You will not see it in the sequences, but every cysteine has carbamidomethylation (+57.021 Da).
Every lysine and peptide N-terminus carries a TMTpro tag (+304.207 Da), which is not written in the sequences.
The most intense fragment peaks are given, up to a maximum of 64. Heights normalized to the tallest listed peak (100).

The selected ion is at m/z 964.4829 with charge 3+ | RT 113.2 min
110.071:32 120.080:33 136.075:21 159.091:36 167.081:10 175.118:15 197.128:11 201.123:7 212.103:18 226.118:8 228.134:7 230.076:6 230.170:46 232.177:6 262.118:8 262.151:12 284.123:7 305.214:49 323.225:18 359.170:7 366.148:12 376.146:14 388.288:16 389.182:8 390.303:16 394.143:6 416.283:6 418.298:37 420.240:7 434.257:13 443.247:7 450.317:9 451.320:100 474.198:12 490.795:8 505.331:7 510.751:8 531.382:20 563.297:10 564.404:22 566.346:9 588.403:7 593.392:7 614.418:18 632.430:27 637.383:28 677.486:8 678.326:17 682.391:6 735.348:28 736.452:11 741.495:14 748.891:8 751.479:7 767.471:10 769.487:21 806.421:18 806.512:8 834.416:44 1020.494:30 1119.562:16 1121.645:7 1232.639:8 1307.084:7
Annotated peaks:
  451.320 y1 +K
  566.346 y2 +D
  637.383 y3 +A
  736.452 y4 +V
  434.257 b1 +E
  563.297 b2 +E
  678.326 b3 +N(deam)
  735.348 b4 +G
  834.416 b5 +V
  1020.494 b6 +W
  1119.562 b7 +V
  1232.639 b8 +L
  806.421 a5
  120.080 imm(F)
  159.091 imm(W)
  305.214 tag ion
Peptide call: EEN(deam)GVWVLNDGNFDNFVADK
P(correct): 99%
Modifications: deamidation on N3
Chemical formula: C117[13C]14H193N27[15N]4O42
Calculated mass: 2890.4270 Da
Precursor error: -0.1 ppm
Intensity explained: 42%
Bonds covered: 12 of 19
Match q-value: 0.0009
Protein match: Protein disulfide-isomerase A4 (Pdia4, P08003)
Residues: 53-72

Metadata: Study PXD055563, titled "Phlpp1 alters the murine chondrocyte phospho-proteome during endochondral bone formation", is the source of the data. The origin of the sample is Mus musculus. Conditions of this sample: material: chondrocytes; extract: total protein (unenriched); fraction: 06. The enzyme used for digestion was trypsin. MS used: Orbitrap Fusion Lumos.